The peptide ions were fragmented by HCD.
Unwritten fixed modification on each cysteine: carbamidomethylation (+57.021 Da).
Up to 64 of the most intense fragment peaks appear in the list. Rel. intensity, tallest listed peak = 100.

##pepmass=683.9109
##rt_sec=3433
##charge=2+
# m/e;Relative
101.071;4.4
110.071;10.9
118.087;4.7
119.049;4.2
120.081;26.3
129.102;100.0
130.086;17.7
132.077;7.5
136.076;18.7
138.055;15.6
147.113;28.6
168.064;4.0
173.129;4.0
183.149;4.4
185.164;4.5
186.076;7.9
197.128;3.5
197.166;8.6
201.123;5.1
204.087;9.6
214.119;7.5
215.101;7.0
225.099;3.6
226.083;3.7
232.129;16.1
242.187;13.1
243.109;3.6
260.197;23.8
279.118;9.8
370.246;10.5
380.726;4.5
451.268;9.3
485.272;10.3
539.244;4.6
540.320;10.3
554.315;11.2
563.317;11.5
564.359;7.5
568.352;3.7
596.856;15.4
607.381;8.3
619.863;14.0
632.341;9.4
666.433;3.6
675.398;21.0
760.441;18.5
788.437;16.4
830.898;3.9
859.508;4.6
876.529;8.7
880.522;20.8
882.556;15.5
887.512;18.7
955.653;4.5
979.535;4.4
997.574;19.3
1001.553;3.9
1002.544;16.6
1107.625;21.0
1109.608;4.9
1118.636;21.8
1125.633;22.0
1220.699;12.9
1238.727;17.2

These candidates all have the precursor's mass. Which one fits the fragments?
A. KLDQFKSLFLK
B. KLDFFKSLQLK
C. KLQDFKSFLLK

C: KLQDFKSFLLK.

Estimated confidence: near certain, 99%
Fragment matches: 101.071 (immonium Q), 120.081 (immonium F), 129.102 (y1-H2O), 130.086 (y1-NH3), 147.113 (y1), 242.187 (b2), 260.197 (y2), 370.246 (b3), 380.726 (b6++), 485.272 (b4), 554.315 (b9++), 563.317 (y9++), 607.381 (y5), 619.863 (y10++), 632.341 (b5), 675.398 (precursor-NH3++), 760.441 (b6), 882.556 (y7), 997.574 (y8), 1107.625 (b9), 1125.633 (y9), 1220.699 (b10), 1238.727 (y10)